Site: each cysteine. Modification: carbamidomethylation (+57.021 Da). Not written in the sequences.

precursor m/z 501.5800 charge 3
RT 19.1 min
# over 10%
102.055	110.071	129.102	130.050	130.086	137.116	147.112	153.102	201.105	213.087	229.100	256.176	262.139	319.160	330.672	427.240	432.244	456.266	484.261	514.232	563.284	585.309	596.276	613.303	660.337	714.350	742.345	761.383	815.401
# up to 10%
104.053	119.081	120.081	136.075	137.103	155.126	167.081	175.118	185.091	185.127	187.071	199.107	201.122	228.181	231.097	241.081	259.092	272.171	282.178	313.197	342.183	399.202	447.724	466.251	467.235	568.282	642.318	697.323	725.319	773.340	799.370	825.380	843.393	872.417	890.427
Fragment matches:
* 147.112 = y1+ +K
* 262.139 = y2+ +D
* 319.160 = y3+ +G
* 432.244 = y4+ +I
* 563.284 = y5+ +M
* 660.337 = y6+ +P
* 330.672 = y6++
* 761.383 = y7+ +T
* 890.427 = y8+ +E
* 256.176 = b2+ +RV
* 313.197 = b3+ +G
* 427.240 = b4+ +N
* 484.261 = b5+ +G
* 613.303 = b6+ +E
* 742.345 = b7+ +E
* 843.393 = b8+ +T
* 129.102 = y1-H2O+
* 130.086 = y1-NH3+
* 872.417 = y8-H2O+
* 120.081 = b2-NH3++
* 466.251 = b5-H2O+
* 467.235 = b5-NH3+
* 596.276 = b6-NH3+
* 725.319 = b7-NH3+
* 825.380 = b8-H2O+
* 228.181 = a2+
* 456.266 = a5+
* 585.309 = a6+
* 714.350 = a7+
* 815.401 = a8+
* 187.071 = int GE
* 199.107 = int TP
* 201.105 = int PM-CO
* 213.087 = int ET-H2O
* 229.100 = int PM
* 231.097 = int ET
* 241.081 = int EE-H2O
* 259.092 = int EE
* 342.183 = int PMI
* 399.202 = int PMIG
* 514.232 = int PMIGD
* 102.055 = imm(E)
* 104.053 = imm(M)
Leading candidate: RVGNGEETPMIGDK
Estimated probability: 99%
Other candidates: nothing close
Elemental formula: C61H103N19O23S; Source protein: Peptidyl-prolyl cis-trans isomerase FKBP5 (FKBP5, Q13451); Protein positions: 39-52; Taxon: Homo sapiens; Observed mass: 1501.718 Da; Order not fixed by the main ion series: R1-V2

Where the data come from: The sample under study is from Homo sapiens. Experimental condition: strain: HEK293; material: cells; extract: total proteome; method: SILAC labelling; fraction: 09. The sample was digested using trypsin. Fragmentation method: HCD.